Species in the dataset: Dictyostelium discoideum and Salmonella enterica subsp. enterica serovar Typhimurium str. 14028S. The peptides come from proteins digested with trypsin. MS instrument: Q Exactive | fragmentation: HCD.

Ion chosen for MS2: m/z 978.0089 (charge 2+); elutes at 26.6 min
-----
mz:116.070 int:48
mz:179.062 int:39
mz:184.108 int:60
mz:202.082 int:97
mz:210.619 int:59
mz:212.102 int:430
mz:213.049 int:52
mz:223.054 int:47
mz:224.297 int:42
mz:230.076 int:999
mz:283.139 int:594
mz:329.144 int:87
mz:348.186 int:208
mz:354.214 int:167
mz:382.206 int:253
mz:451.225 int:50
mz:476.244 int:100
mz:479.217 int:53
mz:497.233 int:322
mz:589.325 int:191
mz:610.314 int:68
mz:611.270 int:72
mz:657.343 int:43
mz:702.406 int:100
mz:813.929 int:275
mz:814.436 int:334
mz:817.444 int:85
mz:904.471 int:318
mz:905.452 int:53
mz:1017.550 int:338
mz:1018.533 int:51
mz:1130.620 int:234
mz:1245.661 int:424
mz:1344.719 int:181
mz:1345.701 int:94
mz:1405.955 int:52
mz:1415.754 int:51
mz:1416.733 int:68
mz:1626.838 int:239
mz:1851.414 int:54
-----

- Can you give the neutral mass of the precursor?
  The neutral mass is 1954.003 Da, from (m/z − 1.00728) × 2.

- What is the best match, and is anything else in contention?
  DNVPNAVDILSDILQNSK
Certainty: confident

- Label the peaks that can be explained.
  internal PN-CO (184.108), a2 (202.082), internal PN (212.102), b2-NH3 (213.049), b2 (230.076), internal PNA (283.139), b3 (329.144), y3 (348.186), internal VPNA (382.206), y4 (476.244), internal PNAVD (497.233), y5 (589.325), internal PNAVDI (610.314), b6 (611.270), y6 (702.406), y15²⁺ (813.929), y15²⁺ M+1 (814.436), y7 (817.444), y8 (904.471), y9 (1017.550), y10 (1130.620), y11 (1245.661), y12 (1344.719), y13 (1415.754), y15 (1626.838)

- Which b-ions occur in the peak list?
  b2, b3 and b6.

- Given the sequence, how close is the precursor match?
  The error is +1.3 ppm relative to the theoretical m/z of 978.0076.